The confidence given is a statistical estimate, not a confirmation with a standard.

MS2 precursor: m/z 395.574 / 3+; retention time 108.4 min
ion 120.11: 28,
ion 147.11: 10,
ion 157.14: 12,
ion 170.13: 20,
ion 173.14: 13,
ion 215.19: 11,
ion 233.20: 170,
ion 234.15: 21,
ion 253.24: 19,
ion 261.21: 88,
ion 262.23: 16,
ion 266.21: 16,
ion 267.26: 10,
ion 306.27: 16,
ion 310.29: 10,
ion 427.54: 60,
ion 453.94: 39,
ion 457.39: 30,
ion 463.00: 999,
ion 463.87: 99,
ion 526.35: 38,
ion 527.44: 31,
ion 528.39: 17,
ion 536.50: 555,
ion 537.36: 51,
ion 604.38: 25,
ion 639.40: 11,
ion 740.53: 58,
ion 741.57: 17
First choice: LFAITLEIHK
Estimated probability: 0.99
Modified residues: none
Chemical formula: C57H93N13O14
Matched intensity: 83%
Bonds covered: 6 of 9
From protein: Hemolysin (B9G79_15215, A0A1Z3NBG8)
Protein positions: 211-220
Organism: Bdellovibrio bacteriovorus
Identified fragments: 463.00 -> y8^2, 536.50 -> y9^2, 233.20 -> a2, 261.21 -> b2, 427.54 -> y7^2, 740.53 -> y6, 453.94 -> y8-H2O^2, 526.35 -> y4, 120.11 -> immonium F, 741.57 -> y6+i, 639.40 -> y5

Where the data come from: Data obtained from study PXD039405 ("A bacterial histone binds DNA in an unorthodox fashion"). Recorded for this sample: organism: Bdellovibrio bacteriovorus; material: cells; extract: sucrose gradient top fraction (soluble cytosolic proteins); method: LTQ Orbitrap Velos, CID, 120 min stepped gradient. Digestion of the proteins employed trypsin. Fragmented using CID. MS2 resolution: low (0.5 m/z tolerance).